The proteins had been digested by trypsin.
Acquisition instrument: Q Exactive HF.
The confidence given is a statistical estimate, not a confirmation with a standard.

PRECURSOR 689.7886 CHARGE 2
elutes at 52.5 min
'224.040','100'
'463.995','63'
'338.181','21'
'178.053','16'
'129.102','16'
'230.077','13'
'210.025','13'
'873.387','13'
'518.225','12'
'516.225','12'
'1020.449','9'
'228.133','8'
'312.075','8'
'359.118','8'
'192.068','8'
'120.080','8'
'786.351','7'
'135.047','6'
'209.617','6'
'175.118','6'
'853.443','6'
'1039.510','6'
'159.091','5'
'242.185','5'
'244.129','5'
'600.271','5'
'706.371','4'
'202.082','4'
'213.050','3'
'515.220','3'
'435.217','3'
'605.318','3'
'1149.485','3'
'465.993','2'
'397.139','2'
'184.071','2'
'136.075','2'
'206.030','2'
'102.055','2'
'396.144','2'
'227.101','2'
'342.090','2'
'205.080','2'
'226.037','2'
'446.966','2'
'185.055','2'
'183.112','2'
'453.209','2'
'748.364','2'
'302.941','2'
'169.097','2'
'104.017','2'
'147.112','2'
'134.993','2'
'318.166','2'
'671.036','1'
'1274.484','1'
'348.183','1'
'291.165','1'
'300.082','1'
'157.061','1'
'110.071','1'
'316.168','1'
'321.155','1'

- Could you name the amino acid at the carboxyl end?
  It is arginine (R).

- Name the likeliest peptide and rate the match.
  NDEFSWFDYR - 0.99

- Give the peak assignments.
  [(102.06, "immonium E"), (120.08, "immonium F"), (136.08, "immonium Y"), (159.09, "immonium W"), (175.12, "y1"), (202.08, "a2"), (213.05, "b2-NH3"), (230.08, "b2"), (321.16, "y2-NH3"), (338.18, "y2"), (342.09, "b3-NH3"), (359.12, "b3"), (453.21, "y3"), (600.27, "y4"), (786.35, "y5"), (873.39, "y6"), (1020.45, "y7"), (1149.49, "y8")]
Likely interfering peptide: GAVLWFTGLSGSGK, charge 2, m/z 690.37; its peaks: y1 147.11, b3 228.13, y3 291.17, y5 435.22, y8 706.37, y9 853.44, y10 1039.51